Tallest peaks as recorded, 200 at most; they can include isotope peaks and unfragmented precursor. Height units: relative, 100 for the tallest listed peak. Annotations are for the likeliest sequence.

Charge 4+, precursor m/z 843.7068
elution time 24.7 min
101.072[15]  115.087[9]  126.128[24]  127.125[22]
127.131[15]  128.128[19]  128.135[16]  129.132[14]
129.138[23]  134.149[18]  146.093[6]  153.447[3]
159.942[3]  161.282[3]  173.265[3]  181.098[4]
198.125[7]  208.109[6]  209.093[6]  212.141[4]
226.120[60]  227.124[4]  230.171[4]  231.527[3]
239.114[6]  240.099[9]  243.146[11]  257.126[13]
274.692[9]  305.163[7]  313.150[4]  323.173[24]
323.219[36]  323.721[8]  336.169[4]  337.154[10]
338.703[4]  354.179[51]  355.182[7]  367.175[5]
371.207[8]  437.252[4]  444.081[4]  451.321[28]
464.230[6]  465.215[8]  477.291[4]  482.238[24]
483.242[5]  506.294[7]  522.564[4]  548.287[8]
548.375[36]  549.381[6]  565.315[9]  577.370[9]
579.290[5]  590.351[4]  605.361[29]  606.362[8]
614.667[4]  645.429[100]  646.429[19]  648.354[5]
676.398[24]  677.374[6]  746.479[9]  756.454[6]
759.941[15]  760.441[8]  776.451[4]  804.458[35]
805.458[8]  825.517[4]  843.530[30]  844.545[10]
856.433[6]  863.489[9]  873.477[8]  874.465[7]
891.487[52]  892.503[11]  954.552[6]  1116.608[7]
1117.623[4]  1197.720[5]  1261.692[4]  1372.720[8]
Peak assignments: 101.072 [imm Q] | 126.128 [reporter ion] | 127.125 [reporter ion] | 127.131 [reporter ion] | 128.128 [reporter ion] | 128.135 [reporter ion] | 129.132 [reporter ion] | 129.138 [reporter ion] | 134.149 [reporter ion] | 198.125 [int. PQ-28] | 226.120 [int. PQ] | 227.124 [int. PQ+i] | 257.126 [int. QQ] | 274.692 [y2(2+)] | 313.150 [int. QSP] | 323.173 [int. QPP] | 323.219 [y3(2+)] | 323.721 [y3(2+)+i] | 354.179 [int. PQQ] | 355.182 [int. PQQ+i] | 451.321 [y1] | 477.291 [y6-18(2+)] | 482.238 [int. PQQQ] | 483.242 [int. PQQQ+i] | 506.294 [b3] | 548.287 [int. PPQPQ] | 548.375 [y2] | 549.381 [y2+i] | 577.370 [a4] | 579.290 [int. PQQQP] | 605.361 [b4] | 606.362 [b4+i] | 645.429 [y3] | 646.429 [y3+i] | 676.398 [b5] | 746.479 [y4] | 759.941 [y11(2+)] | 760.441 [y11(2+)+i] | 804.458 [b6] | 805.458 [b6+i] | 825.517 [y5-18] | 873.477 [b7-18] | 874.465 [b7-17] | 891.487 [b7] | 1116.608 [b9] | 1372.720 [b11]
Candidate: (+304.21)-GSGVAQSPQQQPQQQPPQPQQPTPPK(+304.21) - 90%
Modifications: a TMTpro tag on the N-terminus and a TMTpro tag on K26
Monoisotopic mass: 3370.7879 Da
Bonds covered: 12 of 25
Protein: Phosphofurin acidic cluster sorting protein 1 (Pacs1, Q8K212)
Organism: Mus musculus
Neutral mass: 3370.798 Da
Order not fixed by the main ion series: G1-G3, P8-Q9, P12-Q15, P16-P22

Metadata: Species sampled: Mus musculus. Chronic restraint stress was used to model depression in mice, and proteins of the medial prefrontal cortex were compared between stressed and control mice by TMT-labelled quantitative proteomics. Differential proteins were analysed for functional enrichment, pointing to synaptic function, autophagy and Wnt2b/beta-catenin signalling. Recorded for this sample: material: medial prefrontal cortex. Protease for the digest: trypsin. Instrument for these spectra: Orbitrap Fusion Lumos.